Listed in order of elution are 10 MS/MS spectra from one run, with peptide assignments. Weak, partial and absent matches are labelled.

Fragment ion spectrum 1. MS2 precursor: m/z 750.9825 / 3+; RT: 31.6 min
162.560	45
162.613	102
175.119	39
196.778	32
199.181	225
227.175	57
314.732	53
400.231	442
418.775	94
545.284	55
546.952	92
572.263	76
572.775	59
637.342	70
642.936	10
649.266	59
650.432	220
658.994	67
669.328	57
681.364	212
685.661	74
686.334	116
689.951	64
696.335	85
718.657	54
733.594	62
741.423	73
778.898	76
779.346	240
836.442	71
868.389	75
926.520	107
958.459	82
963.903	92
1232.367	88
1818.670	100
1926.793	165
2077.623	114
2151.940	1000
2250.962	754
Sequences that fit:
#1 LLS[Phospho]C[Carbamidomethyl]SASHGDVGAHPTT[Phospho]PQR: doubtful
#2 LLSC[Carbamidomethyl]SAS[Phospho]HGDVGAHPTT[Phospho]PQR: doubtful
#3 LLSC[Carbamidomethyl]S[Phospho]ASHGDVGAHPTT[Phospho]PQR: doubtful
#4 LLS[Phospho]C[Carbamidomethyl]SASHGDVGAHPT[Phospho]TPQR: doubtful
Observed mass: 2249.926 Da
Peak labels (top candidate): 175.119 is y1, 400.231 is y3, 779.346 is y6, 572.263 is y10^2+, 227.175 is b2, 681.364 is y6-H3PO4, 1926.793 is y18-H3PO4, 963.903 is y18-H3PO4^2+, 199.181 is a2

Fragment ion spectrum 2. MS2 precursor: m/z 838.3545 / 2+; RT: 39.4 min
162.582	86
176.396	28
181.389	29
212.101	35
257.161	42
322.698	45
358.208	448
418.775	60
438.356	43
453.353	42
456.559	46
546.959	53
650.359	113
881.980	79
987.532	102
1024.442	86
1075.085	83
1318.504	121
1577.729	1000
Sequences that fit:
#1 KQS[Phospho]EVEADMGYPGGK: tentative
Observed mass: 1674.694 Da
Peak labels: 358.208 is y4, 1024.442 is y10, 257.161 is b2, 1318.504 is b11, 212.101 is PGG internal

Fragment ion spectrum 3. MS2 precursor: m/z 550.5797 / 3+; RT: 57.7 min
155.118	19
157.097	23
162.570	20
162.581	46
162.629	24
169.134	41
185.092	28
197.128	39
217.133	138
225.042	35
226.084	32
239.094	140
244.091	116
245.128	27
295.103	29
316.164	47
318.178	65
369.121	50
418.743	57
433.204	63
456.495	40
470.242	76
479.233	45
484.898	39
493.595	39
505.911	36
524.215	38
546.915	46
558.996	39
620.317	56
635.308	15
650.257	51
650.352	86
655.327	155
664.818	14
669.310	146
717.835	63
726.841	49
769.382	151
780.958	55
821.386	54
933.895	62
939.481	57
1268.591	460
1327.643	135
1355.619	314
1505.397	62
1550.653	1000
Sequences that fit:
#1 VPSS[Phospho]MEGINHELEK: tentative
#2 VPS[Phospho]SMEGINHELEK: doubtful
Observed mass: 1648.717 Da
Peak labels (top candidate): 769.382 is y6, 939.481 is y8, 1550.653 is y13, 197.128 is b2, 1268.591 is y11-H3PO4, 1355.619 is y12-H3PO4, 726.841 is y13-H3PO4^2+, 169.134 is a2, 157.097 is PS-CO internal, 185.092 is PS internal

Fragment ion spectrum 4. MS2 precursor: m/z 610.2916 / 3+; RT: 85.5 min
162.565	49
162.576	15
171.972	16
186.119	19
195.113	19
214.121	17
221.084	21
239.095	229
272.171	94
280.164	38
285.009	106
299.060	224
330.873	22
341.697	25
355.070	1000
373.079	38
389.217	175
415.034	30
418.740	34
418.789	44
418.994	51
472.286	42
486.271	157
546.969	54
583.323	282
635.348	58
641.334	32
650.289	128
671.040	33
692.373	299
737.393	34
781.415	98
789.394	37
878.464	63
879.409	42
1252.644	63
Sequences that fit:
#1 S[Phospho]NSRPDLTSVGYSLPR: tentative
#2 SNS[Phospho]RPDLTSVGYSLPR: doubtful
#3 SNSRPDLT[Phospho]SVGYSLPR: doubtful
Source protein: Desmoplakin-A isoform X1 (dspa, A0A6P6JSG1) | Observed mass: 1827.853 Da
Peak labels (top candidate): 272.171 is y2, 472.286 is y4, 635.348 is y5, 692.373 is y6, 878.464 is y8

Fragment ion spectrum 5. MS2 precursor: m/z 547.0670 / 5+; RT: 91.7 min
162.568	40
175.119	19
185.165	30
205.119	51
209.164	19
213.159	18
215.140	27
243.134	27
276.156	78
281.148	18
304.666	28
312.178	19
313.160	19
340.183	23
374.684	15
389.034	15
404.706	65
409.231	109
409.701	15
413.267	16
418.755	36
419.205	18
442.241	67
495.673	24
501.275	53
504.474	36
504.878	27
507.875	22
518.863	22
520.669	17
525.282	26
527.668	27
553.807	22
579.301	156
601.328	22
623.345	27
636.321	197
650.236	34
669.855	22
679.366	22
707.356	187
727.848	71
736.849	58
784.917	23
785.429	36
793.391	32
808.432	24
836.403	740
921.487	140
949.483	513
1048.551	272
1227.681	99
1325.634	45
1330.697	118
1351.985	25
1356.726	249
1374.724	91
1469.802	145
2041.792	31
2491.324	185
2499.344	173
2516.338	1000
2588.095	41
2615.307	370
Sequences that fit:
#1 ARVDHGAEIVIET[Phospho]LRLSGGTS[Phospho]PHR: tentative
#2 ARVDHGAEIVIETLRLS[Phospho]GGTS[Phospho]PHR: doubtful
#3 ARVDHGAEIVIETLRLSGGT[Phospho]S[Phospho]PHR: doubtful
#4 ARVDHGAEIVIET[Phospho]LRLS[Phospho]GGTSPHR: doubtful
Source protein: Microtubule-associated protein (LOC113108378, A0A6P6Q501) | Observed mass: 2730.299 Da
Peak labels (top candidate): 175.119 is y1, 312.178 is y2, 409.231 is y3, 205.119 is y3^2+, 442.241 is b4, 579.301 is b5, 636.321 is b6, 707.356 is b7, 836.403 is b8, 949.483 is b9, 1048.551 is b10, 525.282 is y10-H3PO4^2+, 736.849 is y13-H3PO4^2+, 793.391 is y14-H3PO4^2+, 281.148 is b5-H2O^2+, 409.701 is b8-H2O^2+, 679.366 is a7, 921.487 is a9, 185.165 is IV-CO internal, 213.159 is IV internal, 215.140 is EI-CO internal, 243.134 is EI internal

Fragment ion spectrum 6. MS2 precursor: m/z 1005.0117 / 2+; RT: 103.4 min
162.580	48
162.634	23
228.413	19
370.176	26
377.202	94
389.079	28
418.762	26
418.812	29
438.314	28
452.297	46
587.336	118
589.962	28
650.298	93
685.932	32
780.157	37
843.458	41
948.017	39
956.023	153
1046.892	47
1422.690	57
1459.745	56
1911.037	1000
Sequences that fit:
#1 RIS[Phospho]LPQLYDQQPITEK: fairly confident
Molecular formula: C86H142N23O30P | Backbone bonds with an ion: 4 of 15 | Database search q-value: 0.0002 | Source protein: Diacylglycerol kinase (LOC113066686, A0A6P6MD19) | Observed mass: 2008.009 Da
Peak labels: 377.202 is y3, 587.336 is y5, 843.458 is y7, 1459.745 is y12, 1422.690 is b11, 452.297 is b4-H3PO4, 956.023 is prec-H3PO4^2+

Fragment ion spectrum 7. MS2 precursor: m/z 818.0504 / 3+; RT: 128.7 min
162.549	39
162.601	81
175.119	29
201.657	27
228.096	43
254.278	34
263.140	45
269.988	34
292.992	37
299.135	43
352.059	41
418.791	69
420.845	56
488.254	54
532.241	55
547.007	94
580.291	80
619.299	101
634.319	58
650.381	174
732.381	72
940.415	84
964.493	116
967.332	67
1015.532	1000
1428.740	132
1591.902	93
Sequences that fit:
#1 S[Phospho]ASAEAANEIHYIPSVLMGGQAR: tentative
#2 SAS[Phospho]AEAANEIHYIPSVLMGGQAR: tentative
Observed mass: 2451.129 Da
Peak labels (top candidate): 175.119 is y1, 488.254 is y5, 619.299 is y6, 732.381 is y7, 1015.532 is y10, 1428.740 is y13, 228.096 is b3-H3PO4, 299.135 is b4-H3PO4, 532.241 is b11-H3PO4^2+

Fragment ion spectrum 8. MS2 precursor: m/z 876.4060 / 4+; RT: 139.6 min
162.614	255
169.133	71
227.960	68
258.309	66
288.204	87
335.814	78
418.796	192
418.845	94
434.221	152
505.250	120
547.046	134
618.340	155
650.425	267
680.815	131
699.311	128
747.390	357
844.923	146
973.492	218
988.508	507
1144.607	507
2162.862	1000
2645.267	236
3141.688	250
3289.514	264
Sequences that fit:
#1 DTRPNDQRDGVS[Phospho]PEAGDASNPVGVLQELAMQR: leaning
#2 DTRPNDQRDGVSPEAGDAS[Phospho]NPVGVLQELAMQR: doubtful
Source protein: Interferon-inducible double-stranded RNA-dependent protein kinase activator A homolog (LOC113053493, A0A6P6KPY5) | Observed mass: 3501.595 Da
Peak labels (top candidate): 434.221 is y3, 505.250 is y4, 618.340 is y5, 747.390 is y6, 988.508 is y8, 1144.607 is y10, 699.311 is b6, 2162.862 is b20

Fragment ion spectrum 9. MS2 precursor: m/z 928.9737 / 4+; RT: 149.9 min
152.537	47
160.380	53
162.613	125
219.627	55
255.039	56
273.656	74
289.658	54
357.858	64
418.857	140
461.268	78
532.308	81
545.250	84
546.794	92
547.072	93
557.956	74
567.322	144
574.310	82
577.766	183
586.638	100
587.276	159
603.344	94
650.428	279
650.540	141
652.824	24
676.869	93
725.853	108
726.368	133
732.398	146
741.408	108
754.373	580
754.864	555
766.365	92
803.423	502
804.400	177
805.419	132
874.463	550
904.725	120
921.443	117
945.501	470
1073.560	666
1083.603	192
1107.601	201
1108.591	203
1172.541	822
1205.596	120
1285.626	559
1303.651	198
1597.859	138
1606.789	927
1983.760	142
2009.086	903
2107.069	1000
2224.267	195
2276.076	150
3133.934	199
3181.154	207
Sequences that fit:
#1 RILS[Phospho]DVTHSTIFGVPVSKS[Phospho]TQLLQAAAAEASLNK: tentative
#2 RILS[Phospho]DVTHSTIFGVPVSKST[Phospho]QLLQAAAAEASLNK: doubtful
#3 RILS[Phospho]DVTHSTIFGVPVS[Phospho]KSTQLLQAAAAEASLNK: doubtful
Observed mass: 3711.866 Da
Peak labels (top candidate): 461.268 is y4, 532.308 is y5, 732.398 is y7, 803.423 is y8, 874.463 is y9, 945.501 is y10, 1073.560 is y11, 2107.069 is y20, 545.250 is b9^2+, 1303.651 is b11, 725.853 is b12^2+, 754.373 is b13^2+, 1606.789 is b14, 1597.859 is y16-H3PO4, 2009.086 is y20-H3PO4, 567.322 is b5-H3PO4, 1172.541 is b10-H2O, 546.794 is b10-H3PO4^2+, 587.276 is b10-NH3^2+, 1285.626 is b11-H2O, 603.344 is b11-H3PO4^2+, 676.869 is b12-H3PO4^2+

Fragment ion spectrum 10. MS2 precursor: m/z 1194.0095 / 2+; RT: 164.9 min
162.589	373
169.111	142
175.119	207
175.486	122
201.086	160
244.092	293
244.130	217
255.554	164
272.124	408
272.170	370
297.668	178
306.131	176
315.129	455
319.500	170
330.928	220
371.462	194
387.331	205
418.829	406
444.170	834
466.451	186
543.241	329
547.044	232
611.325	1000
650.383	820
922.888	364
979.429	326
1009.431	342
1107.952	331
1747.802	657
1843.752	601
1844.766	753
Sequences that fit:
#1 [Acetyl]-SAAGDVPAFFQNMGSSS[Phospho]PNQPR: tentative
#2 [Acetyl]-SAAGDVPAFFQNMGS[Phospho]SSPNQPR: doubtful
#3 [Acetyl]-SAAGDVPAFFQNMGSS[Phospho]SPNQPR: doubtful
Observed mass: 2386.004 Da
Peak labels (top candidate): 175.119 is y1, 272.170 is y2, 611.325 is y5, 1844.766 is y16, 922.888 is y16^2+, 201.086 is b2, 272.124 is b3, 444.170 is b5, 543.241 is b6, 244.130 is a3, 244.092 is AGD internal, 315.129 is AAGD internal

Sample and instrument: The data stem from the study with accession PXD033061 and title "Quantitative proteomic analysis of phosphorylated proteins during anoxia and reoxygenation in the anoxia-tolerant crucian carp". The sample originates from Carassius carassius. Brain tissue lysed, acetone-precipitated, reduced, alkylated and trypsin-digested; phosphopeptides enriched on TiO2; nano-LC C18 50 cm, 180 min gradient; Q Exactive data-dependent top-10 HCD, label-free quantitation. Recorded for this sample: material: brain; extract: phosphopeptides (TiO2 enrichment). Proteins were proteolysed with trypsin. The instrument in this experiment was Q Exactive.